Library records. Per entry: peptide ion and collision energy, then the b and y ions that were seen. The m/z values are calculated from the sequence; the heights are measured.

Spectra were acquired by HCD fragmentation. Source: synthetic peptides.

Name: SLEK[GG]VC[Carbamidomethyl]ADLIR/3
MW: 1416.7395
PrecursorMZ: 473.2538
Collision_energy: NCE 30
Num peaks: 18
175.119 27 y1
201.123 50 b2
201.147 2 y3(2+)
286.656 5 b4(2+)
288.203 19 y2
294.179 2 y5(2+)
330.166 6 b3
374.195 9 y6(2+)
401.287 44 y3
423.729 3 y7(2+)
516.314 64 y4
544.798 16 y8(2+)
572.304 20 b4
587.351 84 y5
609.319 10 y9(2+)
671.372 9 b5
747.382 100 y6
846.450 64 y7

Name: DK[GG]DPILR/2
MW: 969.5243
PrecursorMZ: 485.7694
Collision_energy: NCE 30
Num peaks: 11
175.119 11 y1
249.674 2 y4(2+)
288.203 6 y2
358.172 9 b2
401.287 3 y3
428.256 8 y6(2+)
473.199 11 b3
498.340 100 y4
613.367 51 y5
683.336 1 b5
796.420 1 b6

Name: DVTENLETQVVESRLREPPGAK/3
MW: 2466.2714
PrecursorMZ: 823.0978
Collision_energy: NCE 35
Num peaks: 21
147.113 28 y1
215.103 59 b2
218.150 5 y2
275.171 4 y3
316.150 20 b3
372.224 10 y4
445.193 4 b4
469.277 46 y5
555.823 17 y10(2+)
598.320 6 y6
620.344 5 y11(2+)
669.878 9 y12(2+)
719.412 16 y13(2+)
783.442 15 y14(2+)
833.965 68 y15(2+)
867.505 7 y8
898.487 100 y16(2+)
955.029 57 y17(2+)
1012.050 80 y18(2+)
1076.572 43 y19(2+)
1127.095 67 y20(2+)

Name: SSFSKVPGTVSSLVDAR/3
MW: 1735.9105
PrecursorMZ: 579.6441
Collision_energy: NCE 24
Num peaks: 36
175.071 17 b2
175.119 2 y1
246.156 26 y2
287.171 5 y5(2+)
322.140 2 b3
330.687 4 y6(2+)
361.183 21 y3
374.203 10 y7(2+)
409.172 3 b4
423.738 5 y8(2+)
446.232 15 b9(2+)
460.251 70 y4
495.766 18 b10(2+)
537.267 6 b5
539.282 12 b11(2+)
551.299 13 y11(2+)
573.336 39 y5
582.798 3 b12(2+)
600.833 2 y12(2+)
636.335 25 b6
639.340 4 b13(2+)
660.367 50 y6
664.880 3 y13(2+)
688.875 2 b14(2+)
708.396 10 y14(2+)
747.400 100 y7
781.930 22 y15(2+)
790.409 5 b8
825.446 2 y16(2+)
846.468 6 y8
891.457 42 b9
990.525 16 b10
1004.537 1 y10
1077.557 2 b11
1101.590 7 y11
1164.589 3 b12